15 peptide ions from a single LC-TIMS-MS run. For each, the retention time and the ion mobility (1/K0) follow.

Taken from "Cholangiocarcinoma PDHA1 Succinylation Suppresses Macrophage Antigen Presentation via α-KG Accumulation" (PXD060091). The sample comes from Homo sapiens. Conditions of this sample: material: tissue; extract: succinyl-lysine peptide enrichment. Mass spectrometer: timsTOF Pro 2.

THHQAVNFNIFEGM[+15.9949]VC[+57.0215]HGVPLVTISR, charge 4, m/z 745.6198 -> 1/K0 0.859, RT 46.1 min
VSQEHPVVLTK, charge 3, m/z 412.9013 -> 1/K0 0.787, RT 12.3 min
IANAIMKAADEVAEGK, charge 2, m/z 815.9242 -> 1/K0 1.139, RT 37.5 min
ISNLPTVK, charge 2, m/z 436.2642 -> 1/K0 0.807, RT 19.9 min
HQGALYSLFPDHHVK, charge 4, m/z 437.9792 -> 1/K0 0.771, RT 26.3 min
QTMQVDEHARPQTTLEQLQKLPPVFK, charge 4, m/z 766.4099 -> 1/K0 0.986, RT 41.8 min
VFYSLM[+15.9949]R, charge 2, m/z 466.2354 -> 1/K0 0.832, RT 26.4 min
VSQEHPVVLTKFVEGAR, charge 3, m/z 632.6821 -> 1/K0 0.943, RT 29.7 min
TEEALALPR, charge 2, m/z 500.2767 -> 1/K0 0.873, RT 27.1 min
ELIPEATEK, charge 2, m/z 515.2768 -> 1/K0 0.862, RT 21.5 min
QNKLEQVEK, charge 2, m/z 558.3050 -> 1/K0 0.925, RT 7.4 min
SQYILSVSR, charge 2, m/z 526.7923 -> 1/K0 0.872, RT 27.3 min
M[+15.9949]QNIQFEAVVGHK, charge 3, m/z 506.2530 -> 1/K0 0.805, RT 26.8 min
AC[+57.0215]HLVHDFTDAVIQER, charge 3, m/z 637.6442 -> 1/K0 0.916, RT 32.8 min
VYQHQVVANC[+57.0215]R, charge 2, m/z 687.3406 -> 1/K0 0.988, RT 7.5 min